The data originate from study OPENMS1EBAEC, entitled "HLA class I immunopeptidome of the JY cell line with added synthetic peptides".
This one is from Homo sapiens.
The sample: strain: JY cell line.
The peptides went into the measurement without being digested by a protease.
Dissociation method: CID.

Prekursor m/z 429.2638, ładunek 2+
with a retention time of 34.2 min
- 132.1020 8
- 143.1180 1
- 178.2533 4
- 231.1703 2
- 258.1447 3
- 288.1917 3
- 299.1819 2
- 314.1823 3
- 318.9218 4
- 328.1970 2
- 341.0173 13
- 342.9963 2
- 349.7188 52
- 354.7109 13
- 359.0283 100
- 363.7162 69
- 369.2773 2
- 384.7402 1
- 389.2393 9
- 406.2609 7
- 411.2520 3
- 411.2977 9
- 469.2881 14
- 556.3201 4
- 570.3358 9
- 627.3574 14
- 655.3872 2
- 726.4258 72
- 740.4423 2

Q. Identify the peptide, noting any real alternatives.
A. AARAVTGVL
Match confidence: 99%

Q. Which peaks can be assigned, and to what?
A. 132.1020 (y1) | 231.1703 (y2) | 288.1917 (y3) | 389.2393 (y4) | 299.1819 (b3) | 469.2881 (b5) | 570.3358 (b6) | 627.3574 (b7) | 314.1823 (b7 2+) | 726.4258 (b8) | 363.7162 (b8 2+) | 384.7402 (y8-H2O 2+) | 354.7109 (b8-H2O 2+) | 258.1447 (internal VTG)

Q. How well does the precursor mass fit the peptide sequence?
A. Theory gives m/z 429.2638; the error is then 0.0 ppm.